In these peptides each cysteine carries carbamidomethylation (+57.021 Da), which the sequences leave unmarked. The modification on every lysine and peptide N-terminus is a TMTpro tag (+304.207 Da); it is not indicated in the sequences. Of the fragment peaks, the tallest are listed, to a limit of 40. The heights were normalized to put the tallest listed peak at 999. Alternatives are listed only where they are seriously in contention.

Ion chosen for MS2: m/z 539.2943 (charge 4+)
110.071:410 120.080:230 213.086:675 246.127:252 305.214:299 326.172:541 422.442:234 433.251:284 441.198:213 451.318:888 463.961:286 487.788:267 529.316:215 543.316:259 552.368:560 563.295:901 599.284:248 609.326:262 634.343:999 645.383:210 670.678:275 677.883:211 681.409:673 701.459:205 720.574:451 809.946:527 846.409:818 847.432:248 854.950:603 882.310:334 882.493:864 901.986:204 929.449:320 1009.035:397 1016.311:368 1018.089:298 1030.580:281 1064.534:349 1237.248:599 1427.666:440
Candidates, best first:
1. EEAPDILCLQETK [99%]
Chemical formula: C81[13C]14H158N18[15N]4O31S
Precursor mass error: -2.5 ppm
Share of listed intensity explained: 35%
Precursor neutral mass: 2153.148 Da
Stretches of unproven order: E1-E2, P4-D5, I6-Q10
Interpreted peaks: 305.214 intact tag, 326.172 internal PDI, 451.318 y1, 552.368 y2, 563.295 b2, 599.284 internal PDILC, 634.343 b3, 681.409 y3, 846.409 b5

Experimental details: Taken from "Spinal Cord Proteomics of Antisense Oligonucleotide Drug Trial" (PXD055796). The origin of the sample is Homo sapiens. Sample conditions: run type: fraction series; material: spinal cord tissue; extract: high-pH reversed-phase peptide fraction; fraction: 60. Enzymatic digestion was performed using trypsin. Spectra were acquired by HCD fragmentation; the instrument was Orbitrap Astral.